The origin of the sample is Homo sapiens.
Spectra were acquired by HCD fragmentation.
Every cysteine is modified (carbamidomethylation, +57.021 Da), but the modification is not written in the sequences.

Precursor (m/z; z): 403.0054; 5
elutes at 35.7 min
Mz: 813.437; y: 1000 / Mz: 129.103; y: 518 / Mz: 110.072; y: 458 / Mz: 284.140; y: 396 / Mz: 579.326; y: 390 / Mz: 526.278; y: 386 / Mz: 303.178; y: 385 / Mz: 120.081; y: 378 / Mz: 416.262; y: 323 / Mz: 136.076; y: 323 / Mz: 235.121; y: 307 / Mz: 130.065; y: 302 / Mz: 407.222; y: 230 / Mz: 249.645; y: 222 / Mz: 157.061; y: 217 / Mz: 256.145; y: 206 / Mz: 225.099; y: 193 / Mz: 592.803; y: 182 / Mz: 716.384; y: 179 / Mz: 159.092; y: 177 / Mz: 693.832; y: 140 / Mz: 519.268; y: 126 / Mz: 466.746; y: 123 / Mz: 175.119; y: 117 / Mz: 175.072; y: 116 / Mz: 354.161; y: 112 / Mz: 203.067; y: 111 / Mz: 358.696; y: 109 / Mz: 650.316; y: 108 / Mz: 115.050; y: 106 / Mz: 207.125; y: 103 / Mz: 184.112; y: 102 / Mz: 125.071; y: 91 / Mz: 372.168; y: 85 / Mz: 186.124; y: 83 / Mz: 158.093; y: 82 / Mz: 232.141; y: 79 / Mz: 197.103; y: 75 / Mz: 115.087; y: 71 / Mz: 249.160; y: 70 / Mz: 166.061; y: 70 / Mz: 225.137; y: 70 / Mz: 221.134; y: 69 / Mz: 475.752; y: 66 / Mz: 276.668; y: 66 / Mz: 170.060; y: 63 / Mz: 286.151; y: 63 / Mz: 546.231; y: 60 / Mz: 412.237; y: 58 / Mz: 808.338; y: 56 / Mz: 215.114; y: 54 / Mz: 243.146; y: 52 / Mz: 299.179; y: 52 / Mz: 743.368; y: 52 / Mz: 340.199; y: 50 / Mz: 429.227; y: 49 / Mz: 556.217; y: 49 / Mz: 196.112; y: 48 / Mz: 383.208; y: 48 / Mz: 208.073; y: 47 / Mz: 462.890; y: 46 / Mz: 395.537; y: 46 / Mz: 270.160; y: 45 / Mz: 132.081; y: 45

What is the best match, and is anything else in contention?
GGKPWVSDFSHPHYLAGR
Estimated confidence: 99%
Could also be: nothing close

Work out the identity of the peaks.
110.072 H immonium, 115.050 b(2)+, 120.081 F immonium, 136.076 Y immonium, 158.093 y(1)-NH3+, 159.092 W immonium, 175.072 internal SD-CO, 175.119 y(1)+, 186.124 internal GK, 197.103 internal SH-CO, 203.067 internal SD, 207.125 internal HP-CO, 215.114 y(2)-NH3+, 225.099 internal SH, 225.137 b(3)-H2O+, 232.141 y(2)+, 235.121 internal HP, 243.146 b(3)+, 256.145 internal PW-CO, 284.140 internal PW, 286.151 y(3)-NH3+, 303.178 y(3)+, 340.199 b(4)+, 358.696 y(6)++, 372.168 internal FSH, 383.208 internal PWV, 395.537 y(10)+++, 407.222 y(7)++, 412.237 internal KPW, 416.262 y(4)+, 462.890 y(12)+++, 475.752 y(8)++, 519.268 y(9)++, 526.278 b(5)+, 579.326 y(5)+, 592.803 y(10)++, 650.316 y(11)++, 693.832 y(12)++, 716.384 y(6)+, 743.368 y(13)++, 813.437 y(7)+

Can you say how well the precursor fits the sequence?
The mass error is +2.3 ppm, as the calculated m/z is 403.0045.

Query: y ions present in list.
y1, y2, y3, y4, y5, y6, y7, y8, y9, y10, y11, y12 and y13.

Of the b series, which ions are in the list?
b2, b3, b4 and b5.